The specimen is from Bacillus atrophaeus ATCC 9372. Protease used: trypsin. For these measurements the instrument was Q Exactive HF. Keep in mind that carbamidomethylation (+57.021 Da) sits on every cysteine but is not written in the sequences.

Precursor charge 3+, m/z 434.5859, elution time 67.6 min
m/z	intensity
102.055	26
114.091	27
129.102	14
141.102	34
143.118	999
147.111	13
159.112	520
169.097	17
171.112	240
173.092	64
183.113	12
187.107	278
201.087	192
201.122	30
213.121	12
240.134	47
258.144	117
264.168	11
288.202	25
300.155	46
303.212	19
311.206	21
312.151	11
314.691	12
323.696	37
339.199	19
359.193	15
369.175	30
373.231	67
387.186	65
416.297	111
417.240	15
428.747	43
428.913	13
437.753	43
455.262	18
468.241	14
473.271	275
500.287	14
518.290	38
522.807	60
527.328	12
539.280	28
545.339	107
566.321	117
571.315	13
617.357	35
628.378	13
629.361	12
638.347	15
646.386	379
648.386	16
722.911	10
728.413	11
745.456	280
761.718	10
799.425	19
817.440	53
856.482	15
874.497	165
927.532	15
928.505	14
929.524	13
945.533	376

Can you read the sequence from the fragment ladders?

Charge 3+ and m/z 434.5859 put the neutral mass of the precursor at 1300.736 Da.

y series | from C-terminus | start H2O + H+ (19.018):
y1 147.111: +128.093 = K
y2 303.212: +156.101 = R
y3 416.297: +113.085 = L/I
y4 545.339: +129.042 = E
y5 646.386: +101.047 = T
y6 745.456: +99.070 = V
y7 874.497: +129.041 = E
y8 945.533: +71.036 = A
Remaining mass between the last y ion and MH+: 356.21 = a gap of unknown composition

With a proton (1.007) as the starting point, the b ladder from the N-terminus reads:
b2 171.112: +170.105 = possibly A + V, or G + L/I (order not shown)
b3 258.144: +87.032 = S

Across the two ladders, b 258.144 to the complement of y 945.533: 99.07 = V

Reading, N- to C-terminus: [170.105 Da]SVAEVTELRK (unresolved stretches are given as masses). L is written for L/I.

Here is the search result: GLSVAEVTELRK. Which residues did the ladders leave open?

GL accounts for the 170.105 gap (calc. 170.106).
Peptide mass: 1300.735 Da (calculated).

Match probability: 99%
Marked peaks: 102.055 (imm E); 129.102 (y1-18); 143.118 (a2); 147.111 (y1); 159.112 (int. SV-28); 169.097 (int. SV-18); 171.112 (b2); 173.092 (int. AE-28); 183.113 (int. LS-18); 187.107 (int. SV); 201.087 (int. AE); 201.122 (int. LS); 240.134 (b3-18); 258.144 (b3); 264.168 (y4-18^2+); 300.155 (int. VAE); 303.212 (y2); 314.691 (y5-18^2+); 323.696 (y5^2+); 339.199 (b4-18); 373.231 (y6^2+); 387.186 (int. SVAE); 416.297 (y3); 428.747 (y7-18^2+); 428.913 (p-17^3+); 437.753 (y7^2+); 473.271 (y8^2+); 522.807 (y9^2+); 527.328 (y4-18); 539.280 (b6-18); 545.339 (y4); 566.321 (y10^2+); 628.378 (y5-18); 629.361 (y5-17); 638.347 (b7-18); 646.386 (y5); 745.456 (y6); 856.482 (y7-18); 874.497 (y7); 927.532 (y8-18); 928.505 (y8-17); 945.533 (y8)